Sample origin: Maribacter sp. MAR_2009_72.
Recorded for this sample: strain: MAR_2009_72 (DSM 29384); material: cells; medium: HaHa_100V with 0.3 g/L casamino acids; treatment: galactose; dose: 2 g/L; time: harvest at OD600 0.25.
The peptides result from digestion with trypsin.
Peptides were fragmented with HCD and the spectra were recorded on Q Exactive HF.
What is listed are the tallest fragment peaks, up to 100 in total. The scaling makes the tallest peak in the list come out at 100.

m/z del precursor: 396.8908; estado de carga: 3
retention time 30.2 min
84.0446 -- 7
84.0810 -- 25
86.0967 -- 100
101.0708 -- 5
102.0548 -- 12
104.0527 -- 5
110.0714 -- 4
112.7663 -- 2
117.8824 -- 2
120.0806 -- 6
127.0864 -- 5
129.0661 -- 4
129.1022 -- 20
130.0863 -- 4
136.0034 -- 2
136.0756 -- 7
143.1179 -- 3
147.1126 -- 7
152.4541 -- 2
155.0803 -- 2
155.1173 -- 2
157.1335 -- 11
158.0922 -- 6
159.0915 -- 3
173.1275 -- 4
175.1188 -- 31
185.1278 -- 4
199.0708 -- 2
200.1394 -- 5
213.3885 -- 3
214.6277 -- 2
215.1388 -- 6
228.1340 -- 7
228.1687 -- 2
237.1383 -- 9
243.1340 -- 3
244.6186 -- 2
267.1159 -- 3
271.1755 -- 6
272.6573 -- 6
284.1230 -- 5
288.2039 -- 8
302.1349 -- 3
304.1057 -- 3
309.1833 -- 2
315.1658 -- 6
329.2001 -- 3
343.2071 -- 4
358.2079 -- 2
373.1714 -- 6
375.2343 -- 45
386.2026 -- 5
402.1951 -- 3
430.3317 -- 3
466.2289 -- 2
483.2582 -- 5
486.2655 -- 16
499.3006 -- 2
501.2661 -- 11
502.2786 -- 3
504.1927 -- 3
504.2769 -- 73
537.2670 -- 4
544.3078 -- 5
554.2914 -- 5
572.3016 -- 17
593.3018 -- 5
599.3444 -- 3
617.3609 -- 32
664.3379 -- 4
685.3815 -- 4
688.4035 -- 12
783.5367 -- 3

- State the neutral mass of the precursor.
  1187.651 Da [(m/z − 1.00728) × 3].

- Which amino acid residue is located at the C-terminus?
  Arginine, R.

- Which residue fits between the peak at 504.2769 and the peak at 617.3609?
  They sit 113.0840 apart, and that matches leucine or isoleucine (L/I) (residue mass 113.0841).

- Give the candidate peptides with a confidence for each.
  1) AKDSVALESLR | confident

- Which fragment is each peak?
  E-H2O immonium 84.0446, K-NH3 immonium 84.0810, L/I immonium 86.0967, E immonium 102.0548, internal AL-CO 157.1335, y1-NH3 158.0922, y1 175.1188, internal AL 185.1278, b2 200.1394, internal LE-CO 215.1388, internal LE 243.1340, y2-NH3 271.1755, internal DSV-H2O 284.1230, y2 288.2039, internal DSV 302.1349, y5^2 309.1833, b3 315.1658, y3-NH3 358.2079, internal DSVA 373.1714, y3 375.2343, b4 402.1951, b5-H2O 483.2582, y4-H2O 486.2655, b5 501.2661, y4 504.2769, a6 544.3078, b6-H2O 554.2914, b6 572.3016, y5-H2O 599.3444, y5 617.3609, b7 685.3815, y6 688.4035

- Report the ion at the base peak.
  Identity of m/z 86.0967: L/I immonium - the immonium ion of leucine or isoleucine.

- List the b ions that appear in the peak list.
  b2, b3, b4, b5, b6 and b7.

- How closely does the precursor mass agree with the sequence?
  From the calculated m/z, 396.8909, an error of -0.4 ppm follows.